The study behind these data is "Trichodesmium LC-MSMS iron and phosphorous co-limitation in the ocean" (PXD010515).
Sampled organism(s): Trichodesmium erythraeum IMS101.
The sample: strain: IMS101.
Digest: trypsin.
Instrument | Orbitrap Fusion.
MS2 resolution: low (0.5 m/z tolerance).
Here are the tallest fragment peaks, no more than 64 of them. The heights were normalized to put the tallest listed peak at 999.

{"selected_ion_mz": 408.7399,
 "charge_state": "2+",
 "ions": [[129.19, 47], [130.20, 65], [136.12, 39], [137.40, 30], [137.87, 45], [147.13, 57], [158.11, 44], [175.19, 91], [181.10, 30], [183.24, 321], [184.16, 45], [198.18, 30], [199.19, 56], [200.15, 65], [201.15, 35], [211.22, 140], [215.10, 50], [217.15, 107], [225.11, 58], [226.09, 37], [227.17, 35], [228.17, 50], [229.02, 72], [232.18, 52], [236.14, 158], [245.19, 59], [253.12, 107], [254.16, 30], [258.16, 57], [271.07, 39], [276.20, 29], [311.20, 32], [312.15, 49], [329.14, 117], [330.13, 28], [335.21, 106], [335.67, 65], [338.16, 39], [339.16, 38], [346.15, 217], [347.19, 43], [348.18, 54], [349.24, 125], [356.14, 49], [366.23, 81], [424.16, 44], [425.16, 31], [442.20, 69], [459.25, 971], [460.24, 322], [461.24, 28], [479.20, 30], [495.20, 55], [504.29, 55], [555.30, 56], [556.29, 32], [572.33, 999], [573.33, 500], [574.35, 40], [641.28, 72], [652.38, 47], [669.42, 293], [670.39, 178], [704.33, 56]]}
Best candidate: FPLLNGR
Estimated confidence: 99%
Modified residues: none | Molecular formula: C38H61N11O9 | Intensity explained: 59% | Cleavages seen: 6 of 6 | From protein: Carbohydrate-selective porin OprB (Tery_4465, Q10WC2) | Residues the ladder does not order: none
Fragment annotation: 158.11 -> y(1)-NH3; 175.19 -> y(1); 215.10 -> y(2)-NH3; 217.15 -> a(2); 232.18 -> y(2); 245.19 -> b(2); 329.14 -> y(3)-NH3; 335.21 -> y(6)++; 346.15 -> y(3); 442.20 -> y(4)-NH3; 459.25 -> y(4); 460.24 -> y(4) isotope; 555.30 -> y(5)-NH3; 572.33 -> y(5); 573.33 -> y(5) isotope; 652.38 -> y(6)-NH3; 669.42 -> y(6)